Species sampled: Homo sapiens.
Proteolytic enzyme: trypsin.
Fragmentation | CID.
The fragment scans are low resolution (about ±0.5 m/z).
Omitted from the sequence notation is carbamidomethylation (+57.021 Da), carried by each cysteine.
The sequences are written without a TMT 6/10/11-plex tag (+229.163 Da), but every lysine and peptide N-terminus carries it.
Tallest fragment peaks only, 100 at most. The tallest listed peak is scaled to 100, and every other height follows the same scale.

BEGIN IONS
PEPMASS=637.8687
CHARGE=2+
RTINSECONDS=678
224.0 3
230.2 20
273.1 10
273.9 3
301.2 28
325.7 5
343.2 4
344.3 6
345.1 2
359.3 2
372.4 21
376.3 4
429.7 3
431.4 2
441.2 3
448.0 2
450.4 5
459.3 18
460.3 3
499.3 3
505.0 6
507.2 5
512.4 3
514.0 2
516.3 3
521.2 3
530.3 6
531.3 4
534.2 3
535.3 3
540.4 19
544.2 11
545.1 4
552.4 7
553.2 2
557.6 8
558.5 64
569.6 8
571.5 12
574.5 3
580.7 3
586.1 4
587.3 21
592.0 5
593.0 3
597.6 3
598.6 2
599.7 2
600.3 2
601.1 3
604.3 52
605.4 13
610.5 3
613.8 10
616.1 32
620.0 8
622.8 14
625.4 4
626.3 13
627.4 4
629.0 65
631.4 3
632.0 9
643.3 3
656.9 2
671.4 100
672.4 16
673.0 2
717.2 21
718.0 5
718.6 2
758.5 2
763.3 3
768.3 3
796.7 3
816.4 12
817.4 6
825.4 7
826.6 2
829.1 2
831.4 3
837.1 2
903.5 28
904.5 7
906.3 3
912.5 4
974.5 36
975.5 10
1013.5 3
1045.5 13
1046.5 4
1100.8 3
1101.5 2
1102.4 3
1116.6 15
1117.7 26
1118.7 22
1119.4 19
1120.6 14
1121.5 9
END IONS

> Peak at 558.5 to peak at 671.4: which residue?
Delta = 112.9; match: leucine or isoleucine (L/I) (residue mass 113.1).

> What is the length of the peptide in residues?
It contains 11 residues.

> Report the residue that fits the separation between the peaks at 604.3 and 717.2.
The gap comes to 112.9. The residue that fits is leucine or isoleucine (L/I), residue mass 113.1.

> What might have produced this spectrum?
AASVIPGSTSR
Probability correct: 99%

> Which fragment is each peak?
- y4, 450.4
- y5, 507.2
- y6, 604.3
- y7, 717.2
- y8, 816.4
- y9, 903.5
- y10, 974.5
- b1, 301.2
- b2, 372.4
- b3, 459.3
- b4, 558.5
- b5, 671.4
- b7, 825.4
- b8, 912.5
- b9, 1013.5
- y6-NH3, 587.3
- b3-H2O, 441.2
- b4-H2O, 540.4
- a1, 273.1
- a2, 344.3
- a3, 431.4
- a4, 530.3
- precursor-H2O++, 629.0
- b3 M+1, 460.3
- y6 M+1, 605.4
- b5 M+1, 672.4
- y8 M+1, 817.4
- b7 M+1, 826.6
- y9 M+1, 904.5
- y10 M+1, 975.5

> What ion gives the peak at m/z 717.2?
It is y7 at m/z 717.2: the last 7 residues (IPGSTSR), charge 1+.